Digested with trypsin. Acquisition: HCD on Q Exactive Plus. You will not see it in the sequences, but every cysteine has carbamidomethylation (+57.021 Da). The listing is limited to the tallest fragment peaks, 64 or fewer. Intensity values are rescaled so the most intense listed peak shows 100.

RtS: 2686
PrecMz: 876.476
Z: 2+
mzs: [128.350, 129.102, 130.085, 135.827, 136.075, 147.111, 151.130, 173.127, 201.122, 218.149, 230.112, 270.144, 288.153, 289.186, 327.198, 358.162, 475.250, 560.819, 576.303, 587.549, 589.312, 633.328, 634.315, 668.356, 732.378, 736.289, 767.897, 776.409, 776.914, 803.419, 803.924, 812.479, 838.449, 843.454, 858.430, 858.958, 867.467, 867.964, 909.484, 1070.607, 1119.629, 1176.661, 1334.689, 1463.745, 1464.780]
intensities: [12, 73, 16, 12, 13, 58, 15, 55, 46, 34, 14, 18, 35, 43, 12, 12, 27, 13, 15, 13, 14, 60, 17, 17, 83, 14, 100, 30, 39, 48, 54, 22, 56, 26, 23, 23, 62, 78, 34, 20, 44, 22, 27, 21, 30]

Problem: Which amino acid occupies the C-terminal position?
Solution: K, lysine.

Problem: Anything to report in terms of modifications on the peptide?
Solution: No, nothing to report.

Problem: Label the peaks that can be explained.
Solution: 147.111 -> y(1) +K | 218.149 -> y(2) +A | 289.186 -> y(3) +A | 475.250 -> y(5) +GE | 576.303 -> y(6) +T | 633.328 -> y(7) +G | 843.454 -> y(9) +PI | 1070.607 -> y(11) +RA | 1464.780 -> y(15) | 776.409 -> y(16)++ +S | 201.122 -> b(2) +SI | 288.153 -> b(3) +S | 838.449 -> b(8) | 909.484 -> b(9) +A | 1119.629 -> b(11) +PI | 1176.661 -> b(12) +G | 1463.745 -> b(15) +TGE | 732.378 -> b(15)++ | 767.897 -> b(16)++ +A | 803.419 -> b(17)++ +A | 129.102 -> y(1)-H2O | 130.085 -> y(1)-NH3 | 1334.689 -> y(14)-NH3 | 270.144 -> b(3)-H2O | 173.127 -> a(2) | 867.467 -> prec-H2O++ | 867.964 -> prec-NH3++ | 776.914 -> y(16)++ M+1 | 803.924 -> b(17)++ M+1

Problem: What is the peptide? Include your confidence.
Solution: SISLSGHRAPIGTGEAAK (confidence 99%)

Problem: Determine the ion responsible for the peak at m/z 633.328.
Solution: The peak at m/z 633.328 is y(7): the last 7 residues (GTGEAAK), charge 1+.

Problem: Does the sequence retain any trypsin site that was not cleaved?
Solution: Count: 1. Location: after R8.

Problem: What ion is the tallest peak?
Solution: That peak, m/z 767.897, is b(16)++: the first 16 residues (SISLSGHRAPIGTGEA), charge 2+.

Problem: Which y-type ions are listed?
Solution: y1, y2, y3, y5, y6, y7, y9, y11, y15 and y16.